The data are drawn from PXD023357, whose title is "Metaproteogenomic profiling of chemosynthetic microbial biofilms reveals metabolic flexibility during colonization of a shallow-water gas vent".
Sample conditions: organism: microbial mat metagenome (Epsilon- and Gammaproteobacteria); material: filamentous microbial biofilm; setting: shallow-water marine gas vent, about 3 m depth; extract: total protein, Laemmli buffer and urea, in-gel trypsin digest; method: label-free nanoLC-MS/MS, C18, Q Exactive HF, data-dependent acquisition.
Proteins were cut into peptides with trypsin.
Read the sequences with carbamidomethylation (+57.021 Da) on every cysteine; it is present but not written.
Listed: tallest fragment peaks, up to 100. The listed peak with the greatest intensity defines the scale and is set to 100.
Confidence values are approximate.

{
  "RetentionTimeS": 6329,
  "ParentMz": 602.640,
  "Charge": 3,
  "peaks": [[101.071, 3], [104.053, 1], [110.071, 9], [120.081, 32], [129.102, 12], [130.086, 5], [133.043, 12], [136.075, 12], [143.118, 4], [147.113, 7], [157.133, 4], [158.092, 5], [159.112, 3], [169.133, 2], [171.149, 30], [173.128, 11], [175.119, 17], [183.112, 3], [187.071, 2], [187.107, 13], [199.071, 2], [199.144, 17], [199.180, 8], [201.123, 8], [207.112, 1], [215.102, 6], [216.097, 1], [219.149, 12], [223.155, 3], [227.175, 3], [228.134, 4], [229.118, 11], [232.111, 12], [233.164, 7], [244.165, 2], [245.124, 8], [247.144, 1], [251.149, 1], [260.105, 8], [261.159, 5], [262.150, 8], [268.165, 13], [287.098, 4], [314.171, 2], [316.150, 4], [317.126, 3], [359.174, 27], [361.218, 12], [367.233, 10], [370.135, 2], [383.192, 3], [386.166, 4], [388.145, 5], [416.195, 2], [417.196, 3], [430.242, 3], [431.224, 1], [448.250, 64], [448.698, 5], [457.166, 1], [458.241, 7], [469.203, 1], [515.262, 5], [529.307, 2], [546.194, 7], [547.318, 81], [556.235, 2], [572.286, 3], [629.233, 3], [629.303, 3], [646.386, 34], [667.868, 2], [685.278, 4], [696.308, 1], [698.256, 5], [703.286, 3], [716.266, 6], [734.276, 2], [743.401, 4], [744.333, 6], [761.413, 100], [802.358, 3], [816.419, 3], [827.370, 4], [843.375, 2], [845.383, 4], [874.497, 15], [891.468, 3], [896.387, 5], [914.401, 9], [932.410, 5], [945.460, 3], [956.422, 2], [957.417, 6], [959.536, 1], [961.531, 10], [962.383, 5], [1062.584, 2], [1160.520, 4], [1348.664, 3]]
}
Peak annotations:
| m/z | ion |
|---|---|
| 175.119 | y1 |
| 262.150 | y2 |
| 361.218 | y3 |
| 448.250 | y4 |
| 547.318 | y5 |
| 646.386 | y6 |
| 761.413 | y7 |
| 874.497 | y8 |
| 961.531 | y9 |
| 1062.584 | y10 |
| 1348.664 | y14 |
| 199.144 | b2 |
| 359.174 | b3 |
| 458.241 | b4 |
| 515.262 | b5 |
| 572.286 | b6 |
| 629.303 | b7 |
| 744.333 | b8 |
| 845.383 | b9 |
| 932.410 | b10 |
| 1160.520 | b12 |
| 158.092 | y1-NH3 |
| 245.124 | y2-NH3 |
| 430.242 | y4-H2O |
| 431.224 | y4-NH3 |
| 529.307 | y5-H2O |
| 743.401 | y7-H2O |
| 827.370 | b9-H2O |
| 914.401 | b10-H2O |
| 171.149 | a2 |
| 159.112 | internal-VS-CO |
| 173.128 | internal-SI-CO |
| 183.112 | internal-SI-H2O |
| 187.107 | internal-VS |
| 201.123 | internal-SI |
| 215.102 | internal-DV |
| 229.118 | internal-ID |
| 232.111 | internal-VC-CO |
| 260.105 | internal-VC |
| 287.098 | internal-GGGD |
| 314.171 | internal-DVV |
| 316.150 | internal-SID |
| 317.126 | internal-CVG |
| 416.195 | internal-VCVG |
| 417.196 | internal-DTSI |
| 133.043 | Imm-C(cam) |
Sequence: VVCVGGGDTSIDVVSVSR - 99%
Molecular formula: C74H128N22O28S; Intensity explained: 70%; Bond coverage: 16 of 17; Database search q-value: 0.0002; Precursor neutral mass: 1804.898 Da; Residues whose order the peaks leave open: none